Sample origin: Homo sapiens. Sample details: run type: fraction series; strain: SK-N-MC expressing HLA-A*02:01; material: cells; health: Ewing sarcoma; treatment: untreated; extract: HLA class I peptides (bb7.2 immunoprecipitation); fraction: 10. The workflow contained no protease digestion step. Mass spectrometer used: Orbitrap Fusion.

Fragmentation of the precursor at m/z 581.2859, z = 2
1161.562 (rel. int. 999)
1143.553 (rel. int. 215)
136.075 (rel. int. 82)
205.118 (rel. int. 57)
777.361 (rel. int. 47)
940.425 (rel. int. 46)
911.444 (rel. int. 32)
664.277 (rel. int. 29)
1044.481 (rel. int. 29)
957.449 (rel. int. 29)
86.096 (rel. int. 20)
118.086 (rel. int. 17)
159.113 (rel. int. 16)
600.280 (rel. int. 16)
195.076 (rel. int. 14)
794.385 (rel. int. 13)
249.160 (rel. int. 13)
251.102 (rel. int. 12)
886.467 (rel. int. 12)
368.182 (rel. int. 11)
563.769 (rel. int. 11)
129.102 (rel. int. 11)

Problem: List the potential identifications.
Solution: QM[Oxidation]NKYLYSV (high, 99%)

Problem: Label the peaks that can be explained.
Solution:
- 86.096: immonium L/I
- 118.086: y1+
- 136.075: immonium Y
- 205.118: y2+
- 368.182: y3+
- 664.277: b5-NH3+
- 777.361: b6-NH3+
- 794.385: b6+
- 886.467: y7+
- 940.425: b7-NH3+
- 957.449: b7+
- 1044.481: b8+
- 1161.562: p+

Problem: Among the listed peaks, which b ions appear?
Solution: b6, b7 and b8.

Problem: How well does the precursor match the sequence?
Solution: With a calculated m/z of 581.2841, the error comes to +3.1 ppm.